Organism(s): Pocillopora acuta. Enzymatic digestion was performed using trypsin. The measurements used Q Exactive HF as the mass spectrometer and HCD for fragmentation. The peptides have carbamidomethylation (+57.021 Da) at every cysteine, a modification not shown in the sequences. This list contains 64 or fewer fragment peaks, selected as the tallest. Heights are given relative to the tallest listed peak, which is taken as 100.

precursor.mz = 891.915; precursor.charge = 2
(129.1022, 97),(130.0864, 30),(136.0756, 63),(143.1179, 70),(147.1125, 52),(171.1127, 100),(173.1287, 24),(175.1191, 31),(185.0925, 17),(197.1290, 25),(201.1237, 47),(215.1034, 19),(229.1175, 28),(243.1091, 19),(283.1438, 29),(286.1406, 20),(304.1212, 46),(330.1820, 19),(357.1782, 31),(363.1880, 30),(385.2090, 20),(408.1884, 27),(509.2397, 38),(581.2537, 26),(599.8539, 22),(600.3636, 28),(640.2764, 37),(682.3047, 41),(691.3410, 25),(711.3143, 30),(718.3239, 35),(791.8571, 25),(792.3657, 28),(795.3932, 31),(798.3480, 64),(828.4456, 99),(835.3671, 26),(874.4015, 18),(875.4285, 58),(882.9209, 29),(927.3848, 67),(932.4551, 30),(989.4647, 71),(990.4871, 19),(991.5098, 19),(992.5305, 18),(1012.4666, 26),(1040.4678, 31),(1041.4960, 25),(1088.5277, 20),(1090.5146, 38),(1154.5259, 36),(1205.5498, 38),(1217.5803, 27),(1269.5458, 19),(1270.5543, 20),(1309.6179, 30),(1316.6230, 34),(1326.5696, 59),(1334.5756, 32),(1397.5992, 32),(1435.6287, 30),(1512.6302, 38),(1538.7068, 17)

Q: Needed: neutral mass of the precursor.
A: 1781.815 Da, the result of (m/z minus 1.00728) times 2.

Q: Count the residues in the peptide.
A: 16 residues long.

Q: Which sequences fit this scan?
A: LSFTEDTGHLTSMTDK (very high, 99%)

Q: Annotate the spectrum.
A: 129.1022 y1-H2O; 130.0864 y1-NH3; 147.1125 y1; 173.1287 a2; 201.1237 b2; 330.1820 b3-H2O; 363.1880 y3; 581.2537 y5; 682.3047 y6; 718.3239 y13++; 791.8571 y14++; 792.3657 y14++ 13C; 795.3932 y7; 835.3671 y15++; 882.9209 prec-H2O++; 932.4551 y8; 989.4647 y9; 1090.5146 y10; 1205.5498 y11; 1334.5756 y12; 1435.6287 y13